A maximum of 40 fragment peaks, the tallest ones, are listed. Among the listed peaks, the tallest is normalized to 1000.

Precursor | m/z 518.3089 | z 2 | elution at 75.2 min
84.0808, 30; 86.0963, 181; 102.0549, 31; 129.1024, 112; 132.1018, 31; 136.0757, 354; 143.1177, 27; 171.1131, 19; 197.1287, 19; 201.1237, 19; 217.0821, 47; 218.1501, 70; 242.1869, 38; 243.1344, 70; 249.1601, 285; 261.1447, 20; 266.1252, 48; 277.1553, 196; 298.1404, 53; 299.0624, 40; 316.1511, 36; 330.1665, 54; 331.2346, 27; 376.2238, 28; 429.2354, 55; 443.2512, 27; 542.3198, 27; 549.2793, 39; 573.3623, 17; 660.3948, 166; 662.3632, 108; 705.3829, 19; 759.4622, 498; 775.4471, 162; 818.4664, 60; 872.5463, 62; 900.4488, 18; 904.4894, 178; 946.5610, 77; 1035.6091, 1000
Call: YLVSEILKA (99%)
Monoisotopic mass: 1034.6012 Da
Residues the ladder does not order: E5-I6
Annotation: 218.15 is y2; 331.23 is y3; 573.36 is y5; 660.39 is y6; 759.46 is y7; 872.55 is y8; 277.16 is b2; 376.22 is b3; 705.38 is b6; 818.47 is b7; 946.56 is b8; 201.12 is y2-17; 249.16 is a2; 1035.61 is precursor; 217.08 is SE internal; 242.19 is LK internal; 243.13 is EI internal; 298.14 is VSE-18 internal; 316.15 is VSE internal; 330.17 is SEI internal; 429.24 is LVSE internal; 443.25 is SEIL internal; 84.08 is imm. K-17; 86.10 is imm. L/I; 102.05 is imm. E; 136.08 is imm. Y

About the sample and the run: This one is from Homo sapiens. Sample details: run type: fraction series; strain: SK-N-MC expressing HLA-A*02:01; material: cells; health: Ewing sarcoma; treatment: untreated; extract: HLA class I peptides (bb7.2 immunoprecipitation); fraction: 9. Measurement was carried out with no protease digestion. Spectra were acquired on Orbitrap Fusion.